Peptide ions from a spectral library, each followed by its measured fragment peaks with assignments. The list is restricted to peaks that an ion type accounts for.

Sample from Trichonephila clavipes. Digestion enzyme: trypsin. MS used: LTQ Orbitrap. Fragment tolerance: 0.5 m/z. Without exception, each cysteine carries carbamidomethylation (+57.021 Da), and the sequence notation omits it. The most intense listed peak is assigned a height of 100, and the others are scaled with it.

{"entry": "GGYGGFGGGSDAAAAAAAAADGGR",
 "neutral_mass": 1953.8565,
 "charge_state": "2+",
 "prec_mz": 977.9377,
 "data": [[1840.83,25,"y22"],[1666.51,62,"b21"],[1551.52,35,"b20"],[1480.60,39,"b19"],[1462.65,25,"b19-H2O"],[1416.62,76,"y18"],[1409.52,58,"b18"],[1359.65,32,"y17"],[1338.51,54,"b17"],[1320.49,48,"b17-H2O"],[1302.69,32,"y16"],[1267.44,54,"b16"],[1245.53,20,"y15"],[1196.34,27,"b15"],[1178.41,40,"b15-H2O"],[1158.79,35,"y14"],[1125.37,36,"b14"],[1107.45,41,"b14-H2O"],[1054.57,23,"b13"],[1043.53,49,"y13"],[1036.45,56,"b13-H2O"],[965.47,26,"b12-H2O"],[912.35,31,"b11"],[901.55,85,"y11"],[839.78,25,"y21++"],[830.52,84,"y10"],[779.36,18,"b10-H2O"],[759.51,99,"y9"],[688.40,100,"y8"],[635.28,24,"b8-H2O"],[617.39,84,"y7"],[546.33,75,"y6"],[521.31,17,"b6-H2O"],[475.23,40,"y5"],[404.18,28,"y4"],[289.29,24,"y3"]]}
Posterior probability: 99%

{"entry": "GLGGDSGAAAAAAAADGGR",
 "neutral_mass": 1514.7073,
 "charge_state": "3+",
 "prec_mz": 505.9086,
 "data": [[1041.39,4,"b14"],[970.31,18,"b13"],[900.48,4,"b12 iso1"],[899.28,24,"b12"],[828.35,15,"b11"],[757.41,5,"b10"],[688.38,6,"y8"],[673.23,12,"y17++"],[617.43,17,"y7"],[614.26,14,"b16++"],[556.82,100,"b15++"],[546.28,54,"y6"],[528.25,4,"y6-H2O"],[521.17,93,"b14++"],[485.62,85,"b13++"],[476.33,7,"y5 iso1"],[475.29,85,"y5"],[457.36,6,"y5-H2O"],[450.23,22,"b12++"],[405.39,4,"y4 iso1"],[404.25,65,"y4"],[386.14,6,"y4-H2O"],[344.72,4,"y8++"],[309.27,4,"y7++"],[289.27,23,"y3"],[232.16,4,"y2"]]}
Posterior probability: 99%

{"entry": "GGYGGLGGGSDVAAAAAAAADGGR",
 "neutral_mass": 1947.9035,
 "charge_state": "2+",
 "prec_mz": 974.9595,
 "data": [[1834.87,22,"y22"],[1660.63,42,"b21"],[1474.67,28,"b19"],[1456.62,19,"b19-H2O"],[1444.69,100,"y18"],[1403.57,62,"b18"],[1387.67,62,"y17"],[1385.54,44,"b18-H2O"],[1330.66,50,"y16"],[1273.48,27,"y15"],[1190.53,34,"b15"],[1186.62,23,"y14"],[1172.58,45,"b15-H2O"],[1071.48,41,"y13"],[1020.41,21,"a13"],[836.67,21,"y21++"],[759.36,81,"y9"],[688.46,32,"y8"],[601.32,21,"b8-H2O"],[546.28,76,"y6"],[487.29,19,"b6-H2O"],[475.25,23,"y5"]]}
Posterior probability: 99%

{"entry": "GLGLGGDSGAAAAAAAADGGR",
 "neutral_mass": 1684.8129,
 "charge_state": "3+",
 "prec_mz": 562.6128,
 "data": [[1069.65,4,"b14"],[927.43,9,"b12"],[856.39,3,"b11"],[758.66,2,"y19++"],[727.78,7,"b19++"],[699.04,11,"b18++"],[688.35,5,"y8"],[673.44,4,"y17++"],[664.29,2,"y17-H2O++"],[641.71,74,"b17++"],[632.82,2,"b17-H2O++"],[617.37,13,"y7"],[606.21,100,"b16++"],[570.71,25,"b15++"],[546.28,33,"y6"],[535.11,31,"b14++"],[528.37,2,"y6-H2O"],[499.74,21,"b13++"],[475.18,40,"y5"],[464.17,2,"b12++"],[457.32,3,"y5-H2O"],[404.24,32,"y4"],[341.21,2,"b4"],[289.19,18,"y3"],[232.18,2,"y2"]]}
Posterior probability: 99%